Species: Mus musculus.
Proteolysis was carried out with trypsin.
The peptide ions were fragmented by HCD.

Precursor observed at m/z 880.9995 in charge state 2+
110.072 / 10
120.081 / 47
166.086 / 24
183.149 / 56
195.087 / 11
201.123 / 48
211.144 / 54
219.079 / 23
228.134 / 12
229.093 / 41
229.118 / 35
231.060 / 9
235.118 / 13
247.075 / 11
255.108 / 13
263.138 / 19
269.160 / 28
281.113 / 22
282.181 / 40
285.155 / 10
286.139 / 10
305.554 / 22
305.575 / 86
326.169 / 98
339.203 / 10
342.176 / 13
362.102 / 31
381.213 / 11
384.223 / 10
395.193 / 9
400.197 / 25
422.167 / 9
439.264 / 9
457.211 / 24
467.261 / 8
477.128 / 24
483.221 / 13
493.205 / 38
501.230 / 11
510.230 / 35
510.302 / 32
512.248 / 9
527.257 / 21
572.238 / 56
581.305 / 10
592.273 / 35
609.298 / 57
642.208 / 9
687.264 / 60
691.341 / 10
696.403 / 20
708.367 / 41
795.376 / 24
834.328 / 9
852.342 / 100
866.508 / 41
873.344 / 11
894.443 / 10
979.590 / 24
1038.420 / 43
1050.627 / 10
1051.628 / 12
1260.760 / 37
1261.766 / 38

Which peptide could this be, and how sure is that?
DLGGSAPLAIGLSVALGHL
Est. probability: 0.99
Lower-ranked matches: none

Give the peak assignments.
imm(H) = 110.072, a2 = 201.123, b2 = 229.118, y2 = 269.160, b3 = 286.139, y4 = 439.264, b6-H2O = 483.221, b6 = 501.230, y5 = 510.302, y7 = 696.403, y9 = 866.508, y10 = 979.590, y11 = 1050.627, y11 isotope = 1051.628, y13 = 1260.760, y13 isotope = 1261.766

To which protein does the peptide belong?
Aquaporin-1 (Aqp1, Q02013), residues 163 to 181.

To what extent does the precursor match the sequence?
We calculate m/z 880.9989, so the error is +0.7 ppm.

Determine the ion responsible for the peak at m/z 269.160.
The peak at m/z 269.160 comes from y2, that is, the last 2 residues (HL), charge 1+.

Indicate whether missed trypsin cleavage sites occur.
There are none.